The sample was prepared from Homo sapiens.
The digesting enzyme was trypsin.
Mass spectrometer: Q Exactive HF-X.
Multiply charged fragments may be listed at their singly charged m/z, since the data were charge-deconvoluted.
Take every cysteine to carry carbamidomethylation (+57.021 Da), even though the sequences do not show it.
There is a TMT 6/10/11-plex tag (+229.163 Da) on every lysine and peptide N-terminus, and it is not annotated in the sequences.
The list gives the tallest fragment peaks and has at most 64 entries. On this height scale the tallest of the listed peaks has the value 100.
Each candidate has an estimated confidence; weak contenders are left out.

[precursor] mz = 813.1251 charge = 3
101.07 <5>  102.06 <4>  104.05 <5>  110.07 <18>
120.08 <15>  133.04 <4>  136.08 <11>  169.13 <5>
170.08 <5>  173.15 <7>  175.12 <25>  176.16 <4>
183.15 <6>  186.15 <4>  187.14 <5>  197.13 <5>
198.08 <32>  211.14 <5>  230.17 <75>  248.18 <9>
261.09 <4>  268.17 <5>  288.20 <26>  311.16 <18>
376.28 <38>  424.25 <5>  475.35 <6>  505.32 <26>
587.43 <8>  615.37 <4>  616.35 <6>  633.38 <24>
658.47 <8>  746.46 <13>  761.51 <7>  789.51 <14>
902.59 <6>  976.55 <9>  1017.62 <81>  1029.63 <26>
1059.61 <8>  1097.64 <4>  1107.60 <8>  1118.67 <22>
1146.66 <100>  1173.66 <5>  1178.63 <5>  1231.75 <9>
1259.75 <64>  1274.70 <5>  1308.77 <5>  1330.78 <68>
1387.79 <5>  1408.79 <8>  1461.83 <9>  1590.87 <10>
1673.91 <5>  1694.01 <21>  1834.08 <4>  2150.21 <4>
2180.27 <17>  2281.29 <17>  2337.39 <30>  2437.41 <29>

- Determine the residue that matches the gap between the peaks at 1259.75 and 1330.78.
  Spacing 71.03 -> alanine (A), residue mass 71.04.

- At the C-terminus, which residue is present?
  Lysine (K).

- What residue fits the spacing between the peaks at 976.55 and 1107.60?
  Spacing 131.05 -> methionine (M), residue mass 131.04.

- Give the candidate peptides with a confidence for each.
  KAMLDELAMETLQEK
Probability: 99%

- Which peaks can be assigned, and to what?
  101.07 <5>[Q immonium]  102.06 <4>[E immonium]  104.05 <5>[M immonium]  110.07 <18>[?]
120.08 <15>[?]  133.04 <4>[?]  136.08 <11>[?]  169.13 <5>[?]
170.08 <5>[?]  173.15 <7>[?]  175.12 <25>[?]  176.16 <4>[?]
183.15 <6>[?]  186.15 <4>[?]  187.14 <5>[?]  197.13 <5>[?]
198.08 <32>[?]  211.14 <5>[?]  230.17 <75>[cleaved tag]  248.18 <9>[?]
261.09 <4>[int. ME]  268.17 <5>[?]  288.20 <26>[?]  311.16 <18>[?]
376.28 <38>[y1]  424.25 <5>[?]  475.35 <6>[?]  505.32 <26>[y2]
587.43 <8>[b1]  615.37 <4>[y3-H2O]  616.35 <6>[y3-NH3]  633.38 <24>[y3]
658.47 <8>[b2]  746.46 <13>[y4]  761.51 <7>[a3]  789.51 <14>[b3]
902.59 <6>[b4]  976.55 <9>[y6]  1017.62 <81>[b5]  1029.63 <26>[?]
1059.61 <8>[?]  1097.64 <4>[?]  1107.60 <8>[y7]  1118.67 <22>[a6]
1146.66 <100>[b6]  1173.66 <5>[?]  1178.63 <5>[y8]  1231.75 <9>[a7]
1259.75 <64>[b7]  1274.70 <5>[y9-NH3]  1308.77 <5>[?]  1330.78 <68>[b8]
1387.79 <5>[?]  1408.79 <8>[?]  1461.83 <9>[b9]  1590.87 <10>[b10]
1673.91 <5>[b11-H2O]  1694.01 <21>[?]  1834.08 <4>[?]  2150.21 <4>[?]
2180.27 <17>[?]  2281.29 <17>[?]  2337.39 <30>[?]  2437.41 <29>[?]

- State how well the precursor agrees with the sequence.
  Calculated m/z: 813.1265; error: -1.7 ppm.